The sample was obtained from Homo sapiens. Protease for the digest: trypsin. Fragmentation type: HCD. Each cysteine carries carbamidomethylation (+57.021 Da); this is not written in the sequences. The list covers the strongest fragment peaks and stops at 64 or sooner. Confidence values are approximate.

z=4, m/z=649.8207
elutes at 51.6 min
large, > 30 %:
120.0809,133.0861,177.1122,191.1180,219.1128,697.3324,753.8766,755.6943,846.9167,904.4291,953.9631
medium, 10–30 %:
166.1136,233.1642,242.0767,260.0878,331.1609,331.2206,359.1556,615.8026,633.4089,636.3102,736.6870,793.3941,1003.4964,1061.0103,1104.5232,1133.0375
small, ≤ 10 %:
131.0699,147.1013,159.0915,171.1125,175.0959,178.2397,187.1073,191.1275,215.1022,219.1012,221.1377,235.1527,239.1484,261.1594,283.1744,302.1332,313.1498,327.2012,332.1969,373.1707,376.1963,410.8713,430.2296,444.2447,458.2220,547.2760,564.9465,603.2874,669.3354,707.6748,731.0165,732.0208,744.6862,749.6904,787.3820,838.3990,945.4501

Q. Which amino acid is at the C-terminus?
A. R, arginine.

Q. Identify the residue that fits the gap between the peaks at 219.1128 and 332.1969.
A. They sit 113.0841 apart, and that matches leucine or isoleucine (L/I) (residue mass 113.0841).

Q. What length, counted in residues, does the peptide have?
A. The peptide is 22 residues long.

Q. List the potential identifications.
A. AFIGSDVVDWLYHNVEGFTDRR (confidence 0.99)

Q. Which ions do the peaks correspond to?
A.
| m/z | ion |
|---|---|
| 120.0809 | imm. F |
| 159.0915 | imm. W |
| 166.1136 | y2(2+) |
| 171.1125 | int(IG) |
| 187.1073 | int(DV-28) |
| 191.1180 | a2 |
| 215.1022 | int(DV) |
| 219.1128 | b2 |
| 233.1642 | int(FI-28) |
| 242.0767 | int(GSD-18) |
| 260.0878 | int(GSD) |
| 261.1594 | int(FI) |
| 302.1332 | int(SDV) |
| 331.2206 | y2 |
| 332.1969 | b3 |
| 359.1556 | int(GSDV) |
| 373.1707 | int(IGSD) |
| 376.1963 | y6(2+) |
| 410.8713 | y10(3+) |
| 547.2760 | y9(2+) |
| 564.9465 | y13(3+) |
| 603.2874 | y14(3+) |
| 615.8026 | y10(2+) |
| 636.3102 | y15(3+) |
| 669.3354 | y16(3+) |
| 697.3324 | y11(2+) |
| 707.6748 | y17(3+) |
| 736.6870 | y18(3+) |
| 753.8766 | y12(2+) |
| 755.6943 | y19(3+) |
| 793.3941 | y20(3+) |
| 838.3990 | y13-17(2+) |
| 846.9167 | y13(2+) |
| 945.4501 | y15-17(2+) |
| 953.9631 | y15(2+) |
| 1003.4964 | y16(2+) |
| 1061.0103 | y17(2+) |
| 1104.5232 | y18(2+) |
| 1133.0375 | y19(2+) |